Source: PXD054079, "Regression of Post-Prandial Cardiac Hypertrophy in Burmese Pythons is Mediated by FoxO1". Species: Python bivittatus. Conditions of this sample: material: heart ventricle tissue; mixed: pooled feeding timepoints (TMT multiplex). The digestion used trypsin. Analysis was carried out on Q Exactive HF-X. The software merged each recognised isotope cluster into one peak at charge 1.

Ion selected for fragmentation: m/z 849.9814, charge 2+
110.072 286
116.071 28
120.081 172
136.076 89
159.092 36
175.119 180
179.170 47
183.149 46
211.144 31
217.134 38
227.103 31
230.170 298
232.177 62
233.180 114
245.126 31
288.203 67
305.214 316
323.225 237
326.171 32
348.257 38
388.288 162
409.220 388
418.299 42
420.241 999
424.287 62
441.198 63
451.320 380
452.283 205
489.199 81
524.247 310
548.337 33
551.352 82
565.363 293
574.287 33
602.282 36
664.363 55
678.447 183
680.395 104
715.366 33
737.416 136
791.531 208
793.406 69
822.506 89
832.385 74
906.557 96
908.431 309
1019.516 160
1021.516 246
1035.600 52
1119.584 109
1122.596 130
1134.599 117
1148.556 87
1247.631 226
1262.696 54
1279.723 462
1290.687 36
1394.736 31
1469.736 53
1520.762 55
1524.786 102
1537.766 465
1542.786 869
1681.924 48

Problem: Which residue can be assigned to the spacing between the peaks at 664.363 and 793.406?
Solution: A difference of 129.043 is observed; it matches glutamate (E), residue mass 129.043.

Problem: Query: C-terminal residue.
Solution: Lysine [K].

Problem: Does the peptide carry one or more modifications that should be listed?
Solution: Yes. Modification(s): a TMTpro tag on the N-terminus and a TMTpro tag on K9.

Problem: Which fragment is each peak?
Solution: y1 +K[+304.2071] (451.320); y2 +N (565.363); y3 +L (678.447); y4 +L (791.531); y5 +D (906.557); y6 +E (1035.600); y8 +PF (1279.723); b1 +[+304.2071]-D (420.241); b3 +PF (664.363); b4 +E (793.406); b5 +D (908.431); b6 +L (1021.516); b7 +L (1134.599); y2-NH3 (548.337); y8-NH3 (1262.696); internal-PFED (489.199); internal-PFEDL (602.282); internal-PFEDLL (715.366); imm(F) (120.081); tag ion (305.214)

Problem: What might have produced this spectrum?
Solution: [+304.2071]-DPFEDLLNK[+304.2071]
Estimated probability: 99%
Competing matches: none found

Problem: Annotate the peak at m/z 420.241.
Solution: m/z 420.241 is identified as b1, representing the first residue (D), charge 1+.

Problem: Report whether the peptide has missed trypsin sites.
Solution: It has none.

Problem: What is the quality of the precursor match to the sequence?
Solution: The expected m/z is 849.9815, making the error -0.2 ppm.